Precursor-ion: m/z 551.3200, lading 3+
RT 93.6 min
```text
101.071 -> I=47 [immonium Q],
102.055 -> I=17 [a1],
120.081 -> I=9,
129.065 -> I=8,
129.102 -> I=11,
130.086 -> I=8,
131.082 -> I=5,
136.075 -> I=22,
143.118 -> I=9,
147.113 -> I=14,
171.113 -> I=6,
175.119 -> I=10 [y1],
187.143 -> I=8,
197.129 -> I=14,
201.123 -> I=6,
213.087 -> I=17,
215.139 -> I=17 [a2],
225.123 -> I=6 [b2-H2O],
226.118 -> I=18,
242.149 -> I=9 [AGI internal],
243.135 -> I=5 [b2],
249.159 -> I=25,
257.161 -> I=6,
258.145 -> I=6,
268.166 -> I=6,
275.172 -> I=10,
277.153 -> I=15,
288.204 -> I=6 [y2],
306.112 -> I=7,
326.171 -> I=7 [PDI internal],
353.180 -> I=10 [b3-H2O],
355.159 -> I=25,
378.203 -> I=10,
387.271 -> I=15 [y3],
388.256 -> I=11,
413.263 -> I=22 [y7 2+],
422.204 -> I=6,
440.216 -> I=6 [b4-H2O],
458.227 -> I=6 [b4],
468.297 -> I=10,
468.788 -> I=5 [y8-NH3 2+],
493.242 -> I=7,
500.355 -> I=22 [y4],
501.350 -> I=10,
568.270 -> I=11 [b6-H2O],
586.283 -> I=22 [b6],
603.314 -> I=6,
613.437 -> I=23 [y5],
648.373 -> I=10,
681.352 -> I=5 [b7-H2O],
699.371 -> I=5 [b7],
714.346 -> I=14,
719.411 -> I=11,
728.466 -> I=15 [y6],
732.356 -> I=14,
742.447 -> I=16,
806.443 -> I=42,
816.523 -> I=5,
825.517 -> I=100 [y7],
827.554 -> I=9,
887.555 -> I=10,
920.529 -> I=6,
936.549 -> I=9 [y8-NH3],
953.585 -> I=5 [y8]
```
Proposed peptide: ELQSAGIQPDILVLR [confident]
Mods: none | Monoisotopic mass: 1650.9305 Da | Mass error: +4.7 ppm | Share of listed intensity explained: 47% | Bonds covered: 11 of 14 | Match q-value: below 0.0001 | Protein: CTP synthase (pyrG, A0A6N2SFB1) | Observed mass: 1650.938 Da | Residues the ladder does not order: E1-L2, Q3-S4, A5-G6
Probably co-isolated: LYTPQEISAM[+15.9949]ILQK (3+, m/z 550.96): y1 147.11, y2 275.17, b2 277.15, b3 378.20, y3 388.26, b5 603.31, y5 648.37, y6 719.41, b6 732.36, y7 806.44

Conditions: Proteins were proteolysed with trypsin. Setup: Orbitrap Exploris 480, HCD.